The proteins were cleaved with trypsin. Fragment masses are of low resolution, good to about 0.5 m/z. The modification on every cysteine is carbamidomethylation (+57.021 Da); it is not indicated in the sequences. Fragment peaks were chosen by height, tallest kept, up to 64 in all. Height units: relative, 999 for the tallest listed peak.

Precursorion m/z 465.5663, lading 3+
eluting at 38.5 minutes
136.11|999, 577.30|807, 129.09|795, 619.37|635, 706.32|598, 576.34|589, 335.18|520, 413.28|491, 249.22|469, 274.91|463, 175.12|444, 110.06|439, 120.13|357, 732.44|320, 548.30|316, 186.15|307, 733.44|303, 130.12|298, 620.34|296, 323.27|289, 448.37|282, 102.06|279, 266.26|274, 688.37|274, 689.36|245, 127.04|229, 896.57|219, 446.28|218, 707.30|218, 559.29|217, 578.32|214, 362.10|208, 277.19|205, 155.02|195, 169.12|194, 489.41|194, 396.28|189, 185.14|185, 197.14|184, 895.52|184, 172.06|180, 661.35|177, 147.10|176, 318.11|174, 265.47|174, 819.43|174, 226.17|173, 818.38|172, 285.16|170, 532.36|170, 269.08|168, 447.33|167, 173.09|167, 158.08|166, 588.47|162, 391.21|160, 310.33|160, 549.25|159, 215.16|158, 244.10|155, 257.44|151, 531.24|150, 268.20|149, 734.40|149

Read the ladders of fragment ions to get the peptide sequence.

With a charge of 3+, the precursor at m/z 465.5663 amounts to 1393.677 Da as a neutral molecule.

y fragments, read from the C-terminus, starting with one water and one proton (19.018):
y1 175.12: +156.10 = R
y2 335.18: +160.06 = C(+57.02)
y4 577.30: +242.12 = maybe E + L/I, or K/Q + N; order not shown
y5 706.32: +129.02 = E
y6 819.43: +113.11 = L/I
From the last y ion to the whole peptide (MH+): 575.25 = an unassigned stretch

The b ladder begins at 1.007 (a proton) and is read from the N-terminus:
b2 285.16: +284.15 = maybe F + H, or H + M(+15.99), or K/Q + R; order not shown
b3 413.28: +128.12 = K/Q
b4 576.34: +163.06 = Y
b6 818.38: +242.04 = maybe E + L/I, or K/Q + N; order not shown

Partial sequence: <gap 284.15>(K/Q)YLE<gap 242.12>CR. L is written for L/I.

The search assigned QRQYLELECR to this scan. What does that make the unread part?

- QR: calculated 284.160, observed 284.15
- LE: calculated 242.127, observed 242.12
The whole peptide comes to 1393.677 Da, against 1393.677 measured.

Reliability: 0.99
Identified fragments: y1 at 175.12; y2 at 335.18; y4 at 577.30; y5 at 706.32; y6 at 819.43; b2 at 285.16; b3 at 413.28; b4 at 576.34; b6 at 818.38; y1-NH3 at 158.08; y2-NH3 at 318.11; b2-NH3 at 268.20; b4-NH3 or y4-H2O at 559.29; Imm-Y at 136.11; y4 13C at 578.32; y5 13C at 707.30